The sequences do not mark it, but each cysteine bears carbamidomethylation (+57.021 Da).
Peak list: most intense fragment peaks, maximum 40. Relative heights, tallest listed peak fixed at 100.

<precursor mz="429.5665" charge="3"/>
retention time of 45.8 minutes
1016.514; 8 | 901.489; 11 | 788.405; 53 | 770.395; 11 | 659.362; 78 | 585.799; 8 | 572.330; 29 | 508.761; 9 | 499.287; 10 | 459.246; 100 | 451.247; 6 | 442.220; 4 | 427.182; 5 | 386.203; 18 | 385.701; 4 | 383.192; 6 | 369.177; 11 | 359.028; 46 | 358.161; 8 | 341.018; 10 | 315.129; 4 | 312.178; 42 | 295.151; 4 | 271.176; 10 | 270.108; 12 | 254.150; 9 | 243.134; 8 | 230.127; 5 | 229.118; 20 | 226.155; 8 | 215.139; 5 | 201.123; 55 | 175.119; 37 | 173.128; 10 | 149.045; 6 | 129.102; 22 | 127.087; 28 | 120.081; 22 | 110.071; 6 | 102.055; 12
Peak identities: 175.119 = y(1)+, 312.178 = y(2)+, 459.246 = y(3)+, 230.127 = y(3)++, 572.330 = y(4)+, 659.362 = y(5)+, 788.405 = y(6)+, 901.489 = y(7)+, 451.247 = y(7)++, 1016.514 = y(8)+, 508.761 = y(8)++, 271.176 = b(2)+, 386.203 = b(3)+, 499.287 = b(4)+, 295.151 = y(2)-NH3+, 442.220 = y(3)-NH3+, 770.395 = y(6)-H2O+, 385.701 = y(6)-H2O++, 254.150 = b(2)-NH3+, 127.087 = b(2)-H2O++, 369.177 = b(3)-NH3+, 173.128 = internal-SL-CO, 201.123 = internal-SL, 215.139 = internal-LE-CO, 229.118 = internal-DL, 243.134 = internal-LE, 358.161 = internal-DLE, 102.055 = E immonium, 110.071 = H immonium, 120.081 = F immonium
Top hit: (+43.01)-VKDLESLFHR, firm
Calculated mass: 1285.6779 Da | Share of listed intensity explained: 83% | Cleavages seen: 8 of 9 | Precursor neutral mass: 1285.678 Da | Stretches of unproven order: V1-K2

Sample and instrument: The sample was prepared from Homo sapiens. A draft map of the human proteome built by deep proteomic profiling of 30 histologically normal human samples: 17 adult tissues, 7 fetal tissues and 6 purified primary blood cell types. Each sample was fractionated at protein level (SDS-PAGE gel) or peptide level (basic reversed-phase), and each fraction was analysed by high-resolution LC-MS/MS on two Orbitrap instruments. The sample: clinical group: histologically normal; time: adult; material: CD4+ T cells; extract: SDS-PAGE gel protein fractionation; method: gel fractionation, LTQ Orbitrap Velos; fraction: 31. Proteolytic enzyme: trypsin. The spectra were recorded with HCD fragmentation.